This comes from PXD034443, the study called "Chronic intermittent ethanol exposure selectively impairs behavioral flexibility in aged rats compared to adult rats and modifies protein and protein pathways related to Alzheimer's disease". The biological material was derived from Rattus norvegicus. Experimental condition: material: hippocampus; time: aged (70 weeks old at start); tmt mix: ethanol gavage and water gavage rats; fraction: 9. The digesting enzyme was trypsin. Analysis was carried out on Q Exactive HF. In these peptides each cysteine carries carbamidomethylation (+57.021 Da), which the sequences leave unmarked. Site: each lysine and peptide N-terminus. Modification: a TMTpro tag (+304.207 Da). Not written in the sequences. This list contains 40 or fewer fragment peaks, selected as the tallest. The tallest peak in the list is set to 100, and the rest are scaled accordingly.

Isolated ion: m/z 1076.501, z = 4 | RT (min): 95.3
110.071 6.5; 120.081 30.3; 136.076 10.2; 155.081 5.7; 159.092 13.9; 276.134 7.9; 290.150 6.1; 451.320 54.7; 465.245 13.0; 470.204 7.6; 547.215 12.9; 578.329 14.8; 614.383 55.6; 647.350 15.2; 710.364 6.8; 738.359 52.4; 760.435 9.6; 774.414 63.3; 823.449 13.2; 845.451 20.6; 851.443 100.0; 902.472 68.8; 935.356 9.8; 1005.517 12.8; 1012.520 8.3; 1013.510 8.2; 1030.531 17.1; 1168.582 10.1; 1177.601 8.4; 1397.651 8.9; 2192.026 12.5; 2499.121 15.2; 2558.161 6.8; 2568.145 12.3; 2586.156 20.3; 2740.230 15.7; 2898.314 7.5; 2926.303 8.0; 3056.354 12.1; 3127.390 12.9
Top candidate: CLCLPGYGGDLCDVGLHFCSPGWEAFQGACYK (very high, 99%)
Modifications: only the fixed ones
Monoisotopic mass: 4301.9751 Da
Protein: Brevican core protein (Bcan, A6J642)
Protein positions: 646-677
Residues the ladder does not order: P5-G6, G8-D10, L11-H17, F18-C19, P21-G22, E24-A25
Annotation: 851.443: b4; 902.472: y5; 774.414: y3; 614.383: y2; 451.320: y1; 738.359: b3; 120.081: imm F; 845.451: y4; 2586.156: b20; 1030.531: y6; 2740.230: b22; 2499.121: b19; 578.329: b2; 159.092: imm W; 823.449: a4; 465.245: b1; 547.215: int PGYGGD; 1005.517: b6; 2192.026: b17; 2568.145: b20-H2O; 136.076: imm Y; 1168.582: b7; 1397.651: b10; 1177.601: y7; 1013.510: y6-NH3; 2926.303: b23; 276.134: int FQ; 470.204: int PGWE; 2898.314: a23; 710.364: a3; 2558.161: a20; 110.071: imm H; 155.081: int PG